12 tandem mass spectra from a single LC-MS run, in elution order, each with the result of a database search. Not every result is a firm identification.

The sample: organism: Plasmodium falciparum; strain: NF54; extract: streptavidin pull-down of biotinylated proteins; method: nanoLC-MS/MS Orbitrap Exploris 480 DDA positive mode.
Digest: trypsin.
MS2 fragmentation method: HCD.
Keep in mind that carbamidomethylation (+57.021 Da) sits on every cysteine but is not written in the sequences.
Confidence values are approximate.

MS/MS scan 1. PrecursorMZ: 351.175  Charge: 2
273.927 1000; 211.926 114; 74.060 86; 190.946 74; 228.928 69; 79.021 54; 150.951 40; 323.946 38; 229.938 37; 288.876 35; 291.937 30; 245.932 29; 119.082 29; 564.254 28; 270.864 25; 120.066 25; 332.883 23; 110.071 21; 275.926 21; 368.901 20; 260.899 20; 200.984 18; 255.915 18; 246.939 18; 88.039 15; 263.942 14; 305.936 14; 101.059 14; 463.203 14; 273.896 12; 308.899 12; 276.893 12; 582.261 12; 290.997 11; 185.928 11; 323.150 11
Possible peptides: not identified

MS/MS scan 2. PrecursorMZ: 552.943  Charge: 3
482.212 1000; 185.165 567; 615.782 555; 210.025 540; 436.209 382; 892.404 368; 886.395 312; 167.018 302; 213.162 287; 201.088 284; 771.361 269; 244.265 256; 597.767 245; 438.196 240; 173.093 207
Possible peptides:
1. EALLSSAVDHGSDEVK [0.90]
Explained peaks: y12++ (615.782) | y8 (886.395) | b2 (201.088) | y7 (771.361) | a2 (173.093)

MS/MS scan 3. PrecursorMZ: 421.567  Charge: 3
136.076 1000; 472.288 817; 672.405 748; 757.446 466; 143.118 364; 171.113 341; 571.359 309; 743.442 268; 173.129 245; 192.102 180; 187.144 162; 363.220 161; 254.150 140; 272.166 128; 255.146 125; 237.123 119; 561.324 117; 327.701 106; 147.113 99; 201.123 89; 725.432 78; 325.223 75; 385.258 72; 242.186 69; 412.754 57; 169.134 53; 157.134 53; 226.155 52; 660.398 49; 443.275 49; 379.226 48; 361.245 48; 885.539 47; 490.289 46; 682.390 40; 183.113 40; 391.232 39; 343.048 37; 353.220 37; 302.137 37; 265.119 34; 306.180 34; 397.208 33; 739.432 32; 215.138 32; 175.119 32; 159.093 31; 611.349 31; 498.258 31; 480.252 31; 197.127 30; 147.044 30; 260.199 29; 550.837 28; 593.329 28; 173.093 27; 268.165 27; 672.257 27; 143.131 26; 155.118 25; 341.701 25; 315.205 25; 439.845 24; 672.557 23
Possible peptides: unidentified

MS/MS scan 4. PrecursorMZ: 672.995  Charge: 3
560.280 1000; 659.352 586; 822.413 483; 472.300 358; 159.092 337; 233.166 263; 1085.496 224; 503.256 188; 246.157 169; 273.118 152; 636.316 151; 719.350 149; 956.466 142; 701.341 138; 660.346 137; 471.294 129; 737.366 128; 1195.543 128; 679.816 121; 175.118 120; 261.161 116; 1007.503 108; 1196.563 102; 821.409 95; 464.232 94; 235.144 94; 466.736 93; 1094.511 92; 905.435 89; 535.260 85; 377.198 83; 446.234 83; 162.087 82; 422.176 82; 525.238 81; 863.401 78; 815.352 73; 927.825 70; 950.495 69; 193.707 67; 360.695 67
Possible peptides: unknown

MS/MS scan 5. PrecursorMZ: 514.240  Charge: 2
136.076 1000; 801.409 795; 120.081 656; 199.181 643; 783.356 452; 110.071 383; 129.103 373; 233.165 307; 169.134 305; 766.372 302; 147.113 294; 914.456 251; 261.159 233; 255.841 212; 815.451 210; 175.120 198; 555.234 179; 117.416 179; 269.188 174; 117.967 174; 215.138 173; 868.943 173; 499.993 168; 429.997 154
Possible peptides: no reliable match

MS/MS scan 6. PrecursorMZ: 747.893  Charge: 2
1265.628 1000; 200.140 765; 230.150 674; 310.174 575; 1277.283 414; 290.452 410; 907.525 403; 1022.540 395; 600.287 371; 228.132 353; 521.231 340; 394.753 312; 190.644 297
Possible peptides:
1. TKDQDLEIELYK [0.90]
Explained peaks: y10 (1265.628) | b2 (230.150) | y2 (310.174) | y8 (1022.540)

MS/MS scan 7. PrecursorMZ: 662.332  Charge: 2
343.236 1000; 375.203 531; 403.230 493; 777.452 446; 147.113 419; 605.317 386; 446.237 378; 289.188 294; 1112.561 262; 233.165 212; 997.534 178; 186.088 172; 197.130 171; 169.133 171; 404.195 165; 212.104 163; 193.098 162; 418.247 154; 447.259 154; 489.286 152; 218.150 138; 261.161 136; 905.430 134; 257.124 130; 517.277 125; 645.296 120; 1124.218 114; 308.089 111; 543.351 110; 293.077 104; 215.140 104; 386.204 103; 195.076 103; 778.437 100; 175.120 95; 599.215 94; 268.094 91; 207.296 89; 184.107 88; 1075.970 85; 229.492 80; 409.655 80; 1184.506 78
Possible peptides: none found

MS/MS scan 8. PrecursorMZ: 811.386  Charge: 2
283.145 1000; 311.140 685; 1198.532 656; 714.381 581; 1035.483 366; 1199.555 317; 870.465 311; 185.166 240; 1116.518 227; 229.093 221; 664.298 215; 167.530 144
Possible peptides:
1. YFIYGSNICDLEK [0.90]
Explained peaks: a2 (283.145) | b2 (311.140) | y10 (1198.532) | y9 (1035.483) | y5 (664.298)

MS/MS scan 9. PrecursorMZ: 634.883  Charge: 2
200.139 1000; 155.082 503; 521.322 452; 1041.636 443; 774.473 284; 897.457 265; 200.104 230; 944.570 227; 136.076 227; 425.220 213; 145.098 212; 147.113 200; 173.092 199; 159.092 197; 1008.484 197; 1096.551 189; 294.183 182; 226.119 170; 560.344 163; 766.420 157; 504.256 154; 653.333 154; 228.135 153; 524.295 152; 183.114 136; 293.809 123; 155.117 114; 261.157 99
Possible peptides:
1. NIPGITLLNVSK [0.85]
Explained peaks: a2 (200.139) | PG internal (155.082) | y10++ (521.322) | y10 (1041.636) | y7 (774.473) | y9 (944.570) | y1 (147.113) | y5 (560.344) | b2 (228.135)
Another precursor seems to contribute: ATAQMLEVMFK (2+, m/z 634.82): b2 (173.092) | y2 (294.183) | y3 (425.220) | y4 (524.295) | y5 (653.333) | y6 (766.420) | y7 (897.457) | y9 (1096.551)

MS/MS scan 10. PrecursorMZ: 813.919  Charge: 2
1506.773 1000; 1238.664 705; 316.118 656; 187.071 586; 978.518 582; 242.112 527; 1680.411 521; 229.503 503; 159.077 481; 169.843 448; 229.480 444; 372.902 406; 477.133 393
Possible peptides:
1. GTTEFIDILFDDIK [0.60]
Explained peaks: y10 (1238.664) | y8 (978.518) | b3-H2O (242.112) | b2 (159.077)

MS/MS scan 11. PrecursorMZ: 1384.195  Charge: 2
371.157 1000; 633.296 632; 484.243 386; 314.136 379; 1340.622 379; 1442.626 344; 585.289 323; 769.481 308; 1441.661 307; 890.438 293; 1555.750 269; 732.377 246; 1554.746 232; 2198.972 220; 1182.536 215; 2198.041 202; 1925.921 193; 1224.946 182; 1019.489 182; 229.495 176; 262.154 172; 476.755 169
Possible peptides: no confident match

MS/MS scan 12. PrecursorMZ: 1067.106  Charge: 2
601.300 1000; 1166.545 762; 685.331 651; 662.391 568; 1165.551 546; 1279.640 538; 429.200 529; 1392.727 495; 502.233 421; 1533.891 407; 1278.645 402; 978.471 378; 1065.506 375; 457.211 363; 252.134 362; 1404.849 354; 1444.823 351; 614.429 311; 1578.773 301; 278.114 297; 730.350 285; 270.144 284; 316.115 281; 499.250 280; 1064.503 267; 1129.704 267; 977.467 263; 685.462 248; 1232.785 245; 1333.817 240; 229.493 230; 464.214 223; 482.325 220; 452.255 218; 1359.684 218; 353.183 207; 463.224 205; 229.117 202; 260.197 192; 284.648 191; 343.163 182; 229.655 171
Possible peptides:
1. IDAELFSEVIIQLPIFGTK [0.55]
Explained peaks: y6 (662.391) | b4 (429.200) | y13 (1444.823) | y10 (1129.704) | y4 (452.255) | b2 (229.117)